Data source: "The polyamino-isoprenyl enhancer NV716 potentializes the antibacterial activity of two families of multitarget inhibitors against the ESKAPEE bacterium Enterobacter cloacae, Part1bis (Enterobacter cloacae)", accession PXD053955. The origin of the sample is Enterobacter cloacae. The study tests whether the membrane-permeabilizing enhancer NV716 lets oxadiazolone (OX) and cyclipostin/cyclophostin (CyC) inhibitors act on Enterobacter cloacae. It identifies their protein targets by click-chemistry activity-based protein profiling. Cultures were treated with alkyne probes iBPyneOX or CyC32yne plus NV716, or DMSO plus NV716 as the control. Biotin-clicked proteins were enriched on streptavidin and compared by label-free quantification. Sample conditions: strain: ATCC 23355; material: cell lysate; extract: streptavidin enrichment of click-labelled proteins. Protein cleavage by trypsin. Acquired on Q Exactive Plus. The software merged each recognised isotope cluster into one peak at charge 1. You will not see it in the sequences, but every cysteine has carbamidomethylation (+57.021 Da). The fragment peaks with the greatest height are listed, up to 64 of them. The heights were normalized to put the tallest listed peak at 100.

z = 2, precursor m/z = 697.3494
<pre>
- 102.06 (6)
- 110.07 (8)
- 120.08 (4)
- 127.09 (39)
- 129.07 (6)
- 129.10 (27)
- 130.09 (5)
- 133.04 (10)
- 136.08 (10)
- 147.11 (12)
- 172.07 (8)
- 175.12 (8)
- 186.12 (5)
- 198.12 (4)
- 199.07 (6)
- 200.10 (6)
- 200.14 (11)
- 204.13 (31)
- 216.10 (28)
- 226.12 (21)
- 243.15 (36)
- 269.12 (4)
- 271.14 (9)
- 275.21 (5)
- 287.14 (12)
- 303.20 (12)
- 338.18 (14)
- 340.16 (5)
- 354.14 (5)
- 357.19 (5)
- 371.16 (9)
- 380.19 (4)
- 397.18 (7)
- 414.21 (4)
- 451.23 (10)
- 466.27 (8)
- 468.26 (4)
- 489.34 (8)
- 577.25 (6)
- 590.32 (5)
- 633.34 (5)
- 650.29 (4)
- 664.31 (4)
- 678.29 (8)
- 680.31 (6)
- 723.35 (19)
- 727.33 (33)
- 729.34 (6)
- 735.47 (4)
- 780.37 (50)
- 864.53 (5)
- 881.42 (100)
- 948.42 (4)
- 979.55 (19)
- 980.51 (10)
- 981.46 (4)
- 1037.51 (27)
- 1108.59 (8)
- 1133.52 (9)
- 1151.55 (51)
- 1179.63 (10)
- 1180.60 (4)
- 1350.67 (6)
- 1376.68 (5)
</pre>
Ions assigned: 147.11 y(1) +K | 204.13 y(2) +G | 303.20 y(3) +V | 466.27 y(4) +Y | 723.35 y(6) +PC | 780.37 y(7) +G | 881.42 y(8) +T | 1037.51 y(10) +GV | 1151.55 y(11) +N | 243.15 b(2) +AK[Carbamyl] | 357.19 b(3) +N | 414.21 b(4) +G | 129.10 y(1)-18 | 130.09 y(1)-17 | 186.12 y(2)-18 | 226.12 b(2)-17 | 340.16 b(3)-17 | 397.18 b(4)-17 | 172.07 int NG | 271.14 int NGV | 577.25 int PCYVG | 133.04 C(cam) immonium | 136.08 Y immonium
Putative IDs:
1. AK[Carbamyl]NGVTGPCYVGK [90%]
Molecular formula: C59H96N18O19S
Mass error: +1.6 ppm
Bond coverage: 10 of 12